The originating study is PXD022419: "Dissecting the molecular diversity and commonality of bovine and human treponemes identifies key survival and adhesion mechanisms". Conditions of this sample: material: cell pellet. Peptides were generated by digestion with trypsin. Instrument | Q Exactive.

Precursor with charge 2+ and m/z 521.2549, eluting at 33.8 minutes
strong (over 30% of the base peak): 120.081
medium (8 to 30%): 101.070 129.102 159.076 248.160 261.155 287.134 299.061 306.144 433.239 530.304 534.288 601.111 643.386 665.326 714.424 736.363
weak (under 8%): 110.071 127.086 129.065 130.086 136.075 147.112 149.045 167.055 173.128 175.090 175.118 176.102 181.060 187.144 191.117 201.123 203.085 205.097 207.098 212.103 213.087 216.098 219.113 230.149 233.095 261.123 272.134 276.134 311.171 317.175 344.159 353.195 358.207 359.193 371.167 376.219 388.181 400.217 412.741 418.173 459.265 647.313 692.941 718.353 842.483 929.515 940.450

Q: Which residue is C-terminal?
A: Residue: lysine (K).

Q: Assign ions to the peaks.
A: 147.112: y1 +K; 248.160: y2 +T; 376.219: y3 +Q; 433.239: y4 +G; 534.288: y5 +T; 665.326: y6 +M; 736.363: y7 +A; 940.450: y9 +GF; 159.076: b2 +TG; 306.144: b3 +F; 129.102: y1-H2O; 130.086: y1-NH3; 230.149: y2-H2O; 358.207: y3-H2O; 359.193: y3-NH3; 647.313: y6-H2O; 718.353: y7-H2O; 175.090: internal-AM-CO; 191.117: internal-FA-CO; 203.085: internal-AM; 205.097: internal-GF; 219.113: internal-FA; 233.095: internal-MT; 276.134: internal-GFA; 287.134: internal-TGQ; 388.181: internal-TGQT; 418.173: internal-MTGQ; 101.070: Imm-Q; 120.081: Imm-F

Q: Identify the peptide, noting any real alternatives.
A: TGFAMTGQTK
Estimated probability: 0.99
Another precursor seems to contribute: LSQAIAAVNR (2+, m/z 521.80): 175.118: y1; 201.123: b2; 400.217: b4; 459.265: y4; 530.304: y5; 643.386: y6; 714.424: y7; 842.483: y8; 929.515: y9